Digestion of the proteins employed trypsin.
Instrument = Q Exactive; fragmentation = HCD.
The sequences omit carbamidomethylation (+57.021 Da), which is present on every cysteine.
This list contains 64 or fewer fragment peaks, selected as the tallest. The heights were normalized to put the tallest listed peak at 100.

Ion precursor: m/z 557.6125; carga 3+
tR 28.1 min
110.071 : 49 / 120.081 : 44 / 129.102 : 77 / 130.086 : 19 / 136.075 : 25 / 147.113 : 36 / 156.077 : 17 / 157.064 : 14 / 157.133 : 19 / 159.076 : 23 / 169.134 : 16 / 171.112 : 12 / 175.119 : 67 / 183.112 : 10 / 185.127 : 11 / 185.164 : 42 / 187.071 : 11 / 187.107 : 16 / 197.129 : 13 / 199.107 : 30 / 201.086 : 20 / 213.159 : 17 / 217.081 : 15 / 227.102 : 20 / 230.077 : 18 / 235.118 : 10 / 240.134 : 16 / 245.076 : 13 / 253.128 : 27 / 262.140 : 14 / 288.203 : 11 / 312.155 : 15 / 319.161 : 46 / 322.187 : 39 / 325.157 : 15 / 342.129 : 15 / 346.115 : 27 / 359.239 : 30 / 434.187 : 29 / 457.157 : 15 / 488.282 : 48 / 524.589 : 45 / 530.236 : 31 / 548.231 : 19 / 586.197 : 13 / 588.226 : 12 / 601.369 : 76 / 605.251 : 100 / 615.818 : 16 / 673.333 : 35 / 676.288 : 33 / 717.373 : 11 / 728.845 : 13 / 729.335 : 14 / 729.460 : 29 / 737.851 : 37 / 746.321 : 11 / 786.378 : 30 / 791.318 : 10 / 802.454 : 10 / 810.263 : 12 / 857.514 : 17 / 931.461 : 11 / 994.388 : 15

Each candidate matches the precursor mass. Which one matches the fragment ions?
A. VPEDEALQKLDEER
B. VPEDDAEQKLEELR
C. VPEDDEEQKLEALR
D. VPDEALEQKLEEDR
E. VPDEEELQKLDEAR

Option C, VPEDDEEQKLEALR. Looking at matched b and y ions, we get 7 for A, 7 for B, 12 for C, 7 for D and 6 for E.

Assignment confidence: confident, 99%
Fragment annotation: 169.13 [a2], 175.12 [y1], 197.13 [b2], 288.20 [y2], 342.13 [internal PED], 359.24 [y3], 457.16 [internal PEDD], 488.28 [y4], 524.59 [y13+++], 586.20 [internal PEDDE], 601.37 [y5], 615.82 [y10++], 673.33 [y11++], 728.85 [y12-H2O++], 729.34 [y12-NH3++], 729.46 [y6], 737.85 [y12++], 786.38 [y13++], 857.51 [y7]